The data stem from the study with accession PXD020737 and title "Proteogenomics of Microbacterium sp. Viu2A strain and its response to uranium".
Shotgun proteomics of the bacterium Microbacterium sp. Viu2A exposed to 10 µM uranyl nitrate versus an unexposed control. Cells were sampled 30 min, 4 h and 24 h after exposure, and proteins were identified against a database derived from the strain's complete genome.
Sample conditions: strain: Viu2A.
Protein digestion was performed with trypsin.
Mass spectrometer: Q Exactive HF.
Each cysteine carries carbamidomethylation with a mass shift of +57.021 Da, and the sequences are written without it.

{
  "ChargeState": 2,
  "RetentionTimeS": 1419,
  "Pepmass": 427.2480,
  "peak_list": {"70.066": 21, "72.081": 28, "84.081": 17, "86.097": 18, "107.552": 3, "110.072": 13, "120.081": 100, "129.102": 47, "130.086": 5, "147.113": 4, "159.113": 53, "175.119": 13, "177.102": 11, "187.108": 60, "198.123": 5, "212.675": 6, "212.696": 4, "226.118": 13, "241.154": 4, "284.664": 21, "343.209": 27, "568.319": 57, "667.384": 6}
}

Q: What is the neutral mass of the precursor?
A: 852.481 Da, where the mass equals 2 times (m/z − 1.00728).

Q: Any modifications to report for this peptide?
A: No.

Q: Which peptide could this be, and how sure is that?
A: SVVPQPAR
Assignment confidence: 0.99

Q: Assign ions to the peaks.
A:
y_1	175.12
y_3	343.21
y_5	568.32
y_5++	284.66
y_6	667.38
b_2	187.11
a_2	159.11
int PQ-CO	198.12
int PQ	226.12
immonium P	70.07
immonium V	72.08

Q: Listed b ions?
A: b2.

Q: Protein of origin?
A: CobQ/CobB/MinD/ParA nucleotide binding domain-containing protein (MLI01_11030, A0A4Y4B396, Microbacterium maritypicum), residues 225 to 232; number of other genes with the same peptide: 3.